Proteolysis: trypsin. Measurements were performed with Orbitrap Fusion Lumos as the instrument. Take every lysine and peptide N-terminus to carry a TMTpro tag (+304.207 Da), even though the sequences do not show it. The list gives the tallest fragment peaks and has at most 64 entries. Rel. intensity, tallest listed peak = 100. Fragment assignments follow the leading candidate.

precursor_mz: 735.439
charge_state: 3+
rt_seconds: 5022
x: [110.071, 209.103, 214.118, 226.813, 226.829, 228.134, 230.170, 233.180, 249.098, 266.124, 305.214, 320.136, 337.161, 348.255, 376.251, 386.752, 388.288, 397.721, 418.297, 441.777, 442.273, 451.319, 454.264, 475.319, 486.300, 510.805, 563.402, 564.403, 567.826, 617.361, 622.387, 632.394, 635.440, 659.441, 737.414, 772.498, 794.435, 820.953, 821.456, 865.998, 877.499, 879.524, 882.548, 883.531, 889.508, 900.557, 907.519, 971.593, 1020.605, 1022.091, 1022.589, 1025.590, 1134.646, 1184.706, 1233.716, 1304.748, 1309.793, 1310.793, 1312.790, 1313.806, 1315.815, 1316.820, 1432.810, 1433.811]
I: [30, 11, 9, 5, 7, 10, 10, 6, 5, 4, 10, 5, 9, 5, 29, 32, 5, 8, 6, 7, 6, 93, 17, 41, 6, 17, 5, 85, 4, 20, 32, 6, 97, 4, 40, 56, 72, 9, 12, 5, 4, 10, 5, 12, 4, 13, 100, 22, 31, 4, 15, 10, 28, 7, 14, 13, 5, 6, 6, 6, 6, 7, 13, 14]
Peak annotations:
ion	m/z
y1 +K	451.319
y2 +I	564.403
y3 +A	635.440
y4 +H	772.498
y4++	386.752
y5 +Q	900.557
y6 +A	971.593
y6++	486.300
y8 +NV	1184.706
b1 +A	376.251
b2 +V	475.319
b3 +F	622.387
b4 +N(+0.98)	737.414
b5 +G	794.435
b6 +L	907.519
b7 +I	1020.605
b8 +N	1134.646
b9 +V	1233.716
b10 +A	1304.748
b11 +Q	1432.810
b13++ +HA	820.953
b14++ +I	877.499
y5-NH3	883.531
y5-NH3++	442.273
b6-H2O	889.508
a1	348.255
a6	879.524
int HA	209.103
int NV	214.118
int IN	228.134
int QH	266.124
int AQH	337.161
imm(H)	110.071
whole tag	305.214
b13++ iso1	821.456
b11 iso1	1433.811
Match: AVFN(+0.98)GLINVAQHAIK 99%
Modifications: deamidation on N4
Molecular formula: C89[13C]14H168N22[15N]4O26
Calculated monoisotopic mass: 2203.2974 Da
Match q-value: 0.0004
Observed mass: 2203.295 Da